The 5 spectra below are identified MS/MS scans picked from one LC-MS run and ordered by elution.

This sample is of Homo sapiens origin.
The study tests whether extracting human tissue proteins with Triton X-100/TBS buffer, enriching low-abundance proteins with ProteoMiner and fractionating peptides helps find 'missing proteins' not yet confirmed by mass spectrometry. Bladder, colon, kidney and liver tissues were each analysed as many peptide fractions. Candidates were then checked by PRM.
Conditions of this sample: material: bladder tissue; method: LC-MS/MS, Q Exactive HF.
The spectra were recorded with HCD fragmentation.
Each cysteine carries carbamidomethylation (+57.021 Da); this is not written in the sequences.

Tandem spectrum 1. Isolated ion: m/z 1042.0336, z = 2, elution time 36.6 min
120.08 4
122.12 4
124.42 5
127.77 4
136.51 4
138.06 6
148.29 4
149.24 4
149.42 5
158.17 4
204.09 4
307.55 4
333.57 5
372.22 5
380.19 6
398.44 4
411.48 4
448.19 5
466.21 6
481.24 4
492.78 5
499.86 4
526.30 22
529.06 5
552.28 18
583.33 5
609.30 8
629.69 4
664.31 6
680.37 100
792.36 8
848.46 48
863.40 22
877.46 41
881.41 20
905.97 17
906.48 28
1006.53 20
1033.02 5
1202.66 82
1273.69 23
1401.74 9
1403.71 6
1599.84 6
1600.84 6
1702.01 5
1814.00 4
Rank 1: GSGAGPGPTGAAPVSAPAPGPGPAGK (very likely, 90%)
Formula: C90H143N27O30
Share of listed intensity explained: 80%
Species: Homo sapiens
Fragment matches: 372.22 = y4; 526.30 = y6; 583.33 = y7; 680.37 = y8; 848.46 = y10; 1006.53 = y12; 1202.66 = y14; 1273.69 = y15; 1401.74 = y17; 1599.84 = y19; 877.46 = y21²⁺; 905.97 = y22²⁺; 881.41 = b12; 1403.71 = b18; 466.21 = b7-H2O; 664.31 = b9-H2O; 792.36 = b11-H2O; 863.40 = b12-H2O; 1033.02 = precursor-H2O²⁺; 380.19 = int. PGPAG; 481.24 = int. PGPTGA; 906.48 = y22²⁺+i; 1600.84 = y19+i

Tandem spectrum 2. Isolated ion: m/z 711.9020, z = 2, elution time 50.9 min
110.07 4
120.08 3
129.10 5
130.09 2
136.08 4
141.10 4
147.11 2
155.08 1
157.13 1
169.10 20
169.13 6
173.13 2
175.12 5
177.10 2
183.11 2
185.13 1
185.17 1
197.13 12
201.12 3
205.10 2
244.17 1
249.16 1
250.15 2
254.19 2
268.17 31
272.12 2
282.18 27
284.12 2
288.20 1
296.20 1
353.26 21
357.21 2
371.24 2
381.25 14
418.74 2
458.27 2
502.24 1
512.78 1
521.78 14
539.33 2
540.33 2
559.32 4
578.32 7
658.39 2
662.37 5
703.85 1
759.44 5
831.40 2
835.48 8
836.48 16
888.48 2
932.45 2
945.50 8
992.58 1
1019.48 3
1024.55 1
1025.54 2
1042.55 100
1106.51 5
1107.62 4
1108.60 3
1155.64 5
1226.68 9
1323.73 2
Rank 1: VPALPGETVTSPVR (near certain, 99%)
Formula: C63H107N17O20
Share of listed intensity explained: 79%
Species: Homo sapiens
Fragment matches: 175.12 = y1; 371.24 = y3; 458.27 = y4; 559.32 = y5; 658.39 = y6; 759.44 = y7; 888.48 = y8; 945.50 = y9; 1042.55 = y10; 521.78 = y10²⁺; 1155.64 = y11; 578.32 = y11²⁺; 1226.68 = y12; 1323.73 = y13; 662.37 = y13²⁺; 197.13 = b2; 268.17 = b3; 381.25 = b4; 1024.55 = y10-H2O; 1025.54 = y10-NH3; 512.78 = y10-H2O²⁺; 250.15 = b3-H2O; 169.13 = a2; 353.26 = a4; 141.10 = int. PA-CO; 155.08 = int. PG; 157.13 = int. AL-CO; 169.10 = int. PA; 173.13 = int. TV-CO; 183.11 = int. TV-H2O; 185.13 = int. AL; 201.12 = int. TV; 282.18 = int. PAL; 284.12 = int. PGE

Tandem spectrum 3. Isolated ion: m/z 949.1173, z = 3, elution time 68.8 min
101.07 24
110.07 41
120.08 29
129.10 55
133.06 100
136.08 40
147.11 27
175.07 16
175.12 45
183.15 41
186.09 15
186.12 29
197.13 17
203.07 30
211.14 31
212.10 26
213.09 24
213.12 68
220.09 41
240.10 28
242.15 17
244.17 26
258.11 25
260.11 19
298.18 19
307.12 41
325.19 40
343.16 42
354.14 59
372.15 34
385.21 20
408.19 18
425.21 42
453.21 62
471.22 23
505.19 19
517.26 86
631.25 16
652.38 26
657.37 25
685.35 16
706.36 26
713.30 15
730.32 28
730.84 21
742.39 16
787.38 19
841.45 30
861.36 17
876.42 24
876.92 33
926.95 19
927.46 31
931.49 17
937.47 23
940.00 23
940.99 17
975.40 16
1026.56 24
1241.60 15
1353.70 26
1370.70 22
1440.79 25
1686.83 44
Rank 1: EQNVCVMNPDLTGQTMGKPLNPISSN isolated at M+1 (very likely, 90%)
Formula: C117H194N34O42S3
Share of listed intensity explained: 42%
Species: Homo sapiens
Fragment matches: 133.06 = y1; 220.09 = y2; 307.12 = y3; 517.26 = y5; 841.45 = y8; 1026.56 = y10; 258.11 = b2; 372.15 = b3; 471.22 = b4; 631.25 = b5; 730.32 = b6; 861.36 = b7; 975.40 = b8; 203.07 = y2-NH3; 685.35 = y13-NH3²⁺; 240.10 = b2-H2O; 354.14 = b3-H2O; 453.21 = b4-H2O; 713.30 = b6-NH3; 298.18 = int. PIS; 325.19 = int. PLN; 385.21 = int. PISS; 505.19 = int. CVMN; 101.07 = Q immonium

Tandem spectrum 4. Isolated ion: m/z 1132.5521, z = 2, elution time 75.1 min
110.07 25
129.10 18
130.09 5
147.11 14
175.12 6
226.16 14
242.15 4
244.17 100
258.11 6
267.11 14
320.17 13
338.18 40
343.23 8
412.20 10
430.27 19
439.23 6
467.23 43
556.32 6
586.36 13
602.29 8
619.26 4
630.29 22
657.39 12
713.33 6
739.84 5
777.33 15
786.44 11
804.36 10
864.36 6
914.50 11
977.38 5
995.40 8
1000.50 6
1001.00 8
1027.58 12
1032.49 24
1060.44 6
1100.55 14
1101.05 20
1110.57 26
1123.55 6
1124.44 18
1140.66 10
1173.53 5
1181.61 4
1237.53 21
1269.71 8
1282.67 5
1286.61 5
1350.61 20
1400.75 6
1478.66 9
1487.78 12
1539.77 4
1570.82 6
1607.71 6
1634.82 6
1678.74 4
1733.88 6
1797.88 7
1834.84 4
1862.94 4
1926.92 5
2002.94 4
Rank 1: SLHEYM[+15.9949]SMELLQEAGVSVPK (near certain, 99%)
Formula: C98H158N24O33S2
Share of listed intensity explained: 90%
Species: Homo sapiens
Fragment matches: 147.11 = y1; 244.17 = y2; 343.23 = y3; 430.27 = y4; 586.36 = y6; 657.39 = y7; 786.44 = y8; 914.50 = y9; 1027.58 = y10; 1140.66 = y11; 1269.71 = y12; 1400.75 = y13; 1487.78 = y14; 1634.82 = y15; 1797.88 = y16; 1926.92 = y17; 1032.49 = y18²⁺; 338.18 = b3; 467.23 = b4; 630.29 = b5; 777.33 = b6; 864.36 = b7; 995.40 = b8; 1124.44 = b9; 1237.53 = b10; 619.26 = b10²⁺; 1350.61 = b11; 1478.66 = b12; 739.84 = b12²⁺; 1607.71 = b13; 804.36 = b13²⁺; 1678.74 = b14; 1834.84 = b16; 129.10 = y1-H2O; 130.09 = y1-NH3; 226.16 = y2-H2O; 1570.82 = y15-CH4SO; 1733.88 = y16-CH4SO; 320.17 = b3-H2O; 713.33 = b6-CH4SO; 977.38 = b8-H2O; 1060.44 = b9-CH4SO; 1173.53 = b10-CH4SO; 1286.61 = b11-CH4SO; 2002.94 = b18-H2O; 439.23 = a4; 602.29 = a5; 1100.55 = precursor-CH4SO²⁺; 1123.55 = precursor-H2O²⁺; 242.15 = int. LQ; 258.11 = int. QE; 267.11 = int. HE; 110.07 = H immonium; 1101.05 = precursor-CH4SO²⁺+i

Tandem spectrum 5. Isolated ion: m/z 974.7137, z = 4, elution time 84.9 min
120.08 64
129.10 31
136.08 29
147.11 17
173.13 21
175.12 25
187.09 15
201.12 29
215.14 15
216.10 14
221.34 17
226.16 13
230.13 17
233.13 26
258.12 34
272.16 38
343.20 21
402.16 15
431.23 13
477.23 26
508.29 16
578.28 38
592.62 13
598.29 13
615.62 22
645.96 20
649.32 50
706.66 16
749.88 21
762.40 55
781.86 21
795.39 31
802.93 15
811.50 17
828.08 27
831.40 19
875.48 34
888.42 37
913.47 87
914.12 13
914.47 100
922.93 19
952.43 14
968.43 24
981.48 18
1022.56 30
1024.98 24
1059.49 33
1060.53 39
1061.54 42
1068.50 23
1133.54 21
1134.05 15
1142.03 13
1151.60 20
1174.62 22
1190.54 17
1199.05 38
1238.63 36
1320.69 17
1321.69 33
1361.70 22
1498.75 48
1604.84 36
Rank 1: NTSKPSHSVDAHTAEVNCLSFNPYSEFILATGSADK isolated at M+1 (very likely, 90%)
Formula: C168H256N46O59S
Share of listed intensity explained: 51%
Species: Homo sapiens
Fragment matches: 147.11 = y1; 477.23 = y5; 578.28 = y6; 649.32 = y7; 762.40 = y8; 875.48 = y9; 1022.56 = y10; 1151.60 = y11; 1238.63 = y12; 1498.75 = y14; 749.88 = y14²⁺; 216.10 = b2; 431.23 = b4; 781.86 = b15²⁺; 831.40 = b16²⁺; 888.42 = b17²⁺; 592.62 = b17³⁺; 968.43 = b18²⁺; 645.96 = b18³⁺; 1024.98 = b19²⁺; 1068.50 = b20²⁺; 1142.03 = b21²⁺; 1199.05 = b22²⁺; 129.10 = y1-H2O; 1059.49 = b20-H2O²⁺; 1190.54 = b22-NH3²⁺; 173.13 = int. LS-CO; 201.12 = int. LS; 226.16 = int. KP; 343.20 = int. LATG; 120.08 = F immonium; 136.08 = Y immonium